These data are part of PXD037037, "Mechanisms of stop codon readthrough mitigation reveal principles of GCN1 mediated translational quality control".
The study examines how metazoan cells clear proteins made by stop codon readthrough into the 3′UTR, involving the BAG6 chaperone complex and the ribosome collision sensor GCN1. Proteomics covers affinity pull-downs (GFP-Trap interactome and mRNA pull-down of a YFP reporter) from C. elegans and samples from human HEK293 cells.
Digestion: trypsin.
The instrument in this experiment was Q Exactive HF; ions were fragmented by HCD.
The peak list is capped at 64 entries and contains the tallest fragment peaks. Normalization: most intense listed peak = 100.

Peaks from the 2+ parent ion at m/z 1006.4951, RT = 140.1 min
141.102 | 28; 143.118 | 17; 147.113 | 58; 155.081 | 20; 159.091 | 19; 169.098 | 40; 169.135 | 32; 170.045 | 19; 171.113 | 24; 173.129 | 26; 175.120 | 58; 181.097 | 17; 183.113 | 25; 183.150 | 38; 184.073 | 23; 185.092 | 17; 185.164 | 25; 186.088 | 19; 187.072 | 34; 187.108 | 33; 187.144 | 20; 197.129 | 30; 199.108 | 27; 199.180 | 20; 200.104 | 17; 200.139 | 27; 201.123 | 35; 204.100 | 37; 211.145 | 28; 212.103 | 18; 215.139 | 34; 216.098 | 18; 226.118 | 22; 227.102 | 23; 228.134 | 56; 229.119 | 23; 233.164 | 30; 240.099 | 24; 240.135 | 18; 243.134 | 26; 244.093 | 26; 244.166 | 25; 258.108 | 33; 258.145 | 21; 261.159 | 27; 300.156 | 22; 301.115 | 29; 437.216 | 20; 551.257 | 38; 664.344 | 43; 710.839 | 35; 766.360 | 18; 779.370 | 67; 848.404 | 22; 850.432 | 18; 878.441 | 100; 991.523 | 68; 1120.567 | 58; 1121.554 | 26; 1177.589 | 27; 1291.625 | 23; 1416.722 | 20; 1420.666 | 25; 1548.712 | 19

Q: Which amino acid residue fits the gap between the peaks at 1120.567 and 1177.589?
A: Taking the difference yields 57.022, in agreement with glycine (G), residue mass 57.021.

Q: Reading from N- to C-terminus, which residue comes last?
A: Alanine, symbol A.

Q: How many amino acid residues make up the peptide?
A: Its length is 18 residues.

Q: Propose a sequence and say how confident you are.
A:
- LGEHNIDVLEGNEQFINA [high, 99%]

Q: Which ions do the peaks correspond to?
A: 143.118 a2+, 171.113 b2+, 186.088 y2-H2O+, 187.072 y2-NH3+, 204.100 y2+, 300.156 b3+, 301.115 internal EGN, 437.216 b4+, 551.257 b5+, 664.344 b6+, 710.839 b13++, 766.360 b14-NH3++, 779.370 b7+, 848.404 b15++, 878.441 b8+, 991.523 b9+, 1120.567 b10+, 1177.589 b11+, 1291.625 b12+, 1420.666 b13+

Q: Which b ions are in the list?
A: b2, b3, b4, b5, b6, b7, b8, b9, b10, b11, b12, b13 and b15.

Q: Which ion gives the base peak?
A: m/z 878.441 corresponds to b8+, i.e. the first 8 residues (LGEHNIDV), charge 1+.

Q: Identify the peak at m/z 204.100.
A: m/z 204.100 is assigned as y2+, that is, the last 2 residues (NA), charge 1+.